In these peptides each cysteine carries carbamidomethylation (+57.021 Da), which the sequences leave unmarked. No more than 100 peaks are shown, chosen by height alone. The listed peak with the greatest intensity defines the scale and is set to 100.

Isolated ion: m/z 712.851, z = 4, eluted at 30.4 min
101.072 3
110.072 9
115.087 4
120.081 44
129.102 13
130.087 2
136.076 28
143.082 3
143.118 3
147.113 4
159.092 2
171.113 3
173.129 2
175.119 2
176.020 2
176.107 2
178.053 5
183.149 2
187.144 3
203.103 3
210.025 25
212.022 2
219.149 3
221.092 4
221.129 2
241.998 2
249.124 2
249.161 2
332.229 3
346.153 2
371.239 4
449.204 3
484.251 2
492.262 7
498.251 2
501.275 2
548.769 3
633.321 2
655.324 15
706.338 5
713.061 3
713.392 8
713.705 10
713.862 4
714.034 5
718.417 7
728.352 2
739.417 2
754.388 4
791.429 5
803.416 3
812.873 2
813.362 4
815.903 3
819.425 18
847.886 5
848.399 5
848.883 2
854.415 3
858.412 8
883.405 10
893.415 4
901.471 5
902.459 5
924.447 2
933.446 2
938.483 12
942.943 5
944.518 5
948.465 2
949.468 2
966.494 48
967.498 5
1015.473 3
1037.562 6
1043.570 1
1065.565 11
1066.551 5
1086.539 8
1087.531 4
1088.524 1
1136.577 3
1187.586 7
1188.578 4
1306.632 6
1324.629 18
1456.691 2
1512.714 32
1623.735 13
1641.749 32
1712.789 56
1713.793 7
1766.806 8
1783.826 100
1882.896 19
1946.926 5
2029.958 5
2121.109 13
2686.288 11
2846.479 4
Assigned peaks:
147.11 → y1+ +K
332.23 → y3+ +GK
492.26 → y4+ +C
655.32 → y5+ +Y
754.39 → y6+ +V
901.47 → y7+ +F
1086.54 → y9+ +GQ
1187.59 → y10+ +T
1324.63 → y11+ +H
728.35 → y12++ +M
1512.71 → y13+ +G
1641.75 → y14+ +E
1712.79 → y15+ +A
1783.83 → y16+ +A
1882.90 → y17+ +V
2029.96 → y18+ +F
1015.47 → y18++
221.09 → b2+ +YG
449.20 → b4+ +LD
706.34 → b6+ +KE
819.43 → b7+ +L
966.49 → b8+ +F
1065.57 → b9+ +V
129.10 → y1-H2O+
130.09 → y1-NH3+
1306.63 → y11-H2O+
1623.74 → y14-H2O+
812.87 → y14-NH3++
847.89 → y15-H2O++
848.40 → y15-NH3++
1766.81 → y16-NH3+
883.41 → y16-H2O++
933.45 → y17-NH3++
791.43 → a7+
1037.56 → a9+
115.09 → internal AA-CO
143.08 → internal AA
143.12 → internal GL-CO
171.11 → internal GL
346.15 → internal CGK
101.07 → imm(Q)
110.07 → imm(H)
120.08 → imm(F)
136.08 → imm(Y)
967.50 → b8+ 13C
1713.79 → y15+ 13C
Assignment: YGLDKELFVAAEGMHTGQFVYCGKK
Reliability: almost certain, 99%
Modifications: only the fixed ones; Matched intensity: 73%; Bonds covered: 19 of 24; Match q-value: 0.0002

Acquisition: Taxonomy: Acanthamoeba castellanii str. Neff. Recorded for this sample: strain: Neff; material: purified mature cyst walls. Protein cleavage by trypsin.